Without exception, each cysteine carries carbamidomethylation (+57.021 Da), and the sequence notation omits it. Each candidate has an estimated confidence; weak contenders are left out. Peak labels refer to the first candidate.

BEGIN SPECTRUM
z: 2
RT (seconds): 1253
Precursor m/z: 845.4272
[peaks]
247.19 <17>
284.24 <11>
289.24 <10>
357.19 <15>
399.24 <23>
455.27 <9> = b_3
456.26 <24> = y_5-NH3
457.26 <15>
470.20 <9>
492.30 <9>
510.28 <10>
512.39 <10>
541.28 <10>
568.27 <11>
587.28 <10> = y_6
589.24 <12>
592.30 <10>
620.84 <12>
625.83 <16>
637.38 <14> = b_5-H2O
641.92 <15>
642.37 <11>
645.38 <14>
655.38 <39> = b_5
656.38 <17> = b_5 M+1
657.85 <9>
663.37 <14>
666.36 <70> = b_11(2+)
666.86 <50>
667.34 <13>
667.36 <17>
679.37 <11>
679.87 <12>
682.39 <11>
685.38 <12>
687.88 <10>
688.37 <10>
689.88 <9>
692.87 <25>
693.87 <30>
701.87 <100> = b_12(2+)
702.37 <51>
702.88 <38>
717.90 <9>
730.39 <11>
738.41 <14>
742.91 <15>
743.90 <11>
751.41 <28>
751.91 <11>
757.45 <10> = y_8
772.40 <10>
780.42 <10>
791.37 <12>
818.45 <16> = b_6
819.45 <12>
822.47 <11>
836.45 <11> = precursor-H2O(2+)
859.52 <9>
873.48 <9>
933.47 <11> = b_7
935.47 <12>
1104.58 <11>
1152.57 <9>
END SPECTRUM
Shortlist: {"KYYSIYDLGNNAVGL": "99%"}
PTMs: none; Calculated monoisotopic mass: 1688.8410 Da; Backbone bonds with an ion: 7 of 14; Protein's organism: Saccharomyces cerevisiae; Observed mass: 1688.840 Da

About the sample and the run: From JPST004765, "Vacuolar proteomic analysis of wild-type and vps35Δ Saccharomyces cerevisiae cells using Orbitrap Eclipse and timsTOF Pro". The sample is from Saccharomyces cerevisiae. Recorded for this sample: strain: BY4741; material: isolated vacuoles; genotype: wild type; time: stationary phase. Enzyme used for proteolysis: trypsin. Low-resolution MS/MS; allow 0.5 m/z on fragment masses.